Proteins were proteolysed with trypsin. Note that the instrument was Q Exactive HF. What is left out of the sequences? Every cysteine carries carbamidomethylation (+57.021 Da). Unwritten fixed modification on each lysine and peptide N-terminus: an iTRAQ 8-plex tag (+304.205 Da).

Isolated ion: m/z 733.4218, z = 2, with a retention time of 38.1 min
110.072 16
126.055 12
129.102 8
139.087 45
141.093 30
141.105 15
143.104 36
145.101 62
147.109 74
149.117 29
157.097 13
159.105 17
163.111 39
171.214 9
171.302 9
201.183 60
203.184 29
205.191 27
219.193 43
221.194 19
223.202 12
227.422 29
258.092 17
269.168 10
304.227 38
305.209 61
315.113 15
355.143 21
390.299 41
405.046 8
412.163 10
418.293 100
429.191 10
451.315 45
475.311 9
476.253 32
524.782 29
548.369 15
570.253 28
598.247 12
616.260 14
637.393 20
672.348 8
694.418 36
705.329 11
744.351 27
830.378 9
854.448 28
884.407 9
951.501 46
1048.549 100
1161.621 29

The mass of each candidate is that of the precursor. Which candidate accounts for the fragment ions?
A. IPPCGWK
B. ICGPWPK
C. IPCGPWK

Answer A: IPPCGWK.

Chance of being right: 0.99
Annotation:
  1048.549 y6
  418.293 b1
  305.209 tag ion
  951.501 y5
  451.315 y1
  390.299 a1
  694.418 y3
  476.253 y5 2+
  524.782 y6 2+
  854.448 y4
  355.143 internal-PPC
  637.393 y2
  315.113 internal-PCG
  412.163 internal-PPCG